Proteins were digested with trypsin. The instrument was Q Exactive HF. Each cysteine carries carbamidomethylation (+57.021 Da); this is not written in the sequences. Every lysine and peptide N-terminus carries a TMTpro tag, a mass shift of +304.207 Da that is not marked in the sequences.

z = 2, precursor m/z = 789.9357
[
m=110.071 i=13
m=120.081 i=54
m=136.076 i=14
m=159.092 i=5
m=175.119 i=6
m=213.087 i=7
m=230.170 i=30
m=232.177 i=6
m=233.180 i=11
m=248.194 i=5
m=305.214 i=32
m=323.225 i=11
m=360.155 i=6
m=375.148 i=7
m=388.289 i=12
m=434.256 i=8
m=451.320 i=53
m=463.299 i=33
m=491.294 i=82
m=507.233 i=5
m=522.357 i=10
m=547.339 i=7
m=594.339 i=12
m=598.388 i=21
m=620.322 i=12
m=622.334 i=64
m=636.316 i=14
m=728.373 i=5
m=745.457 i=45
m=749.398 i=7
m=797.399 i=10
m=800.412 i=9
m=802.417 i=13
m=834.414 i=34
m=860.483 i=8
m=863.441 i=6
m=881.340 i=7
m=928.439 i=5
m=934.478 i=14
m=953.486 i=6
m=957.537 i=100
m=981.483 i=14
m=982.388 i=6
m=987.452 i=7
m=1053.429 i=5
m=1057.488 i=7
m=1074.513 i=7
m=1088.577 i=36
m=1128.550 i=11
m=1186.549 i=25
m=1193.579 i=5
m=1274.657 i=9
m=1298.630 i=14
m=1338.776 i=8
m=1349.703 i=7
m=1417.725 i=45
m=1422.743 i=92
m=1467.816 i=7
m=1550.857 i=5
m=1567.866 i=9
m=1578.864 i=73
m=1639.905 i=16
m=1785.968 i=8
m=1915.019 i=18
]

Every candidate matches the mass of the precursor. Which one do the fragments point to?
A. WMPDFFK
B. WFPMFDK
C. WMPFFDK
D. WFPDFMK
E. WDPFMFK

A, i.e. WMPDFFK. Matches among the b and y ions: 11 for A, 4 for B, 7 for C, 4 for D and 6 for E.

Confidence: 99%
What each peak is: 120.081 (imm. F) | 159.092 (imm. W) | 213.087 (internal PD) | 305.214 (whole tag) | 360.155 (internal PDF) | 451.320 (y1) | 463.299 (a1) | 491.294 (b1) | 594.339 (a2) | 598.388 (y2) | 622.334 (b2) | 745.457 (y3) | 834.414 (b4) | 860.483 (y4) | 953.486 (a5) | 957.537 (y5) | 981.483 (b5) | 1088.577 (y6) | 1128.550 (b6) | 1578.864 (p)